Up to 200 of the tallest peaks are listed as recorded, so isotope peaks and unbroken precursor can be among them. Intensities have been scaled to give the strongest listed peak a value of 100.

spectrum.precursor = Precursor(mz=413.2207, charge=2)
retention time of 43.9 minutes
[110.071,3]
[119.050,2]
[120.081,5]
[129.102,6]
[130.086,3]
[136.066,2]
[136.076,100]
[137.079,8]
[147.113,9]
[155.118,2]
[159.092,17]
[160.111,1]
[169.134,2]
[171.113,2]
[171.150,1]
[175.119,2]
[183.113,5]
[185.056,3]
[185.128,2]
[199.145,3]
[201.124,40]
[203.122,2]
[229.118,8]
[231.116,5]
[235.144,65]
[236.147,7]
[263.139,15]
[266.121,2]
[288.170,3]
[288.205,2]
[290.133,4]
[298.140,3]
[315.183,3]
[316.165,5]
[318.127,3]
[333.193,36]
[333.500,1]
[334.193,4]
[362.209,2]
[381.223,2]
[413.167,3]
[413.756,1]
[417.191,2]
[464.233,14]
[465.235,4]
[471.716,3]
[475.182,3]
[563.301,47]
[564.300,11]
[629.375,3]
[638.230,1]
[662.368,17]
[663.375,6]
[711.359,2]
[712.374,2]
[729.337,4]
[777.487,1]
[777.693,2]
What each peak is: 136.08 immonium Y, 137.08 immonium Y M+1, 171.11 int(VA), 171.15 int(VV-CO), 175.12 y1, 199.15 int(VV), 235.14 a2, 236.15 a2 M+1, 263.14 b2, 362.21 b3, 464.23 y4, 465.24 y4 M+1, 563.30 y5, 564.30 y5 M+1, 662.37 y6, 663.38 y6 M+1
Match: YVVASMR (probable)
Calculated monoisotopic mass: 824.4215 Da | Mass error: +6.5 ppm | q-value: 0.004

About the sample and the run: Sample from Mus musculus. Conditions of this sample: material: primary myoblasts; genotype: floxed control (Tnf flox); time: 2 days differentiation; extract: cytoplasmic protein fraction. The sample was digested using trypsin. Fragmentation was carried out by HCD, with Orbitrap Exploris 480 as the instrument.